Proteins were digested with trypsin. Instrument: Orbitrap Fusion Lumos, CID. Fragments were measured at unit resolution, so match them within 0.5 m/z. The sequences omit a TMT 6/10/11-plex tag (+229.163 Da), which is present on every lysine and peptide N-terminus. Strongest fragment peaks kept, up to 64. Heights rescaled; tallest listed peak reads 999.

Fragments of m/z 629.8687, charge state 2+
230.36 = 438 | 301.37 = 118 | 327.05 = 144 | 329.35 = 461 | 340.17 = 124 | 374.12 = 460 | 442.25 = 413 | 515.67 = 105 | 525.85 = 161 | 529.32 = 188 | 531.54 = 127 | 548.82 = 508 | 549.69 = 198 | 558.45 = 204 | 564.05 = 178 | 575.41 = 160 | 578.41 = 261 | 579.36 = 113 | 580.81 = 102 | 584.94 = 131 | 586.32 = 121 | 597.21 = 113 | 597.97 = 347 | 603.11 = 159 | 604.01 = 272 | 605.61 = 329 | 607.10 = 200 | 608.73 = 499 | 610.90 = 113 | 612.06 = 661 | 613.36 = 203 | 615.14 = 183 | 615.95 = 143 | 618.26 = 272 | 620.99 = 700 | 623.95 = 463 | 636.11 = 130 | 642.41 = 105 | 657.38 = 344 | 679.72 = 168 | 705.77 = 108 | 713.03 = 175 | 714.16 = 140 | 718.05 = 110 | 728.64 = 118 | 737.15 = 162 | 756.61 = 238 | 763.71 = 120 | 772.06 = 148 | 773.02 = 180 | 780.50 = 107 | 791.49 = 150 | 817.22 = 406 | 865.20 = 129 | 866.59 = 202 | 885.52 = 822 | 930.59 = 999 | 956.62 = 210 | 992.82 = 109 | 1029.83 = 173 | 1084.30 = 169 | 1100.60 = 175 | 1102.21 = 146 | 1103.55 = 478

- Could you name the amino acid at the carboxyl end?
  R = arginine.

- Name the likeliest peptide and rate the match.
    VISQVEAQR - 0.99

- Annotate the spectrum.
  {"374.12": "y3", "817.22": "y7", "930.59": "y8", "329.35": "b1", "442.25": "b2", "529.32": "b3", "657.38": "b4", "756.61": "b5", "885.52": "b6", "956.62": "b7", "301.37": "a1", "620.99": "precursor-H2O^2"}

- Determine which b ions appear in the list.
  b1, b2, b3, b4, b5, b6 and b7.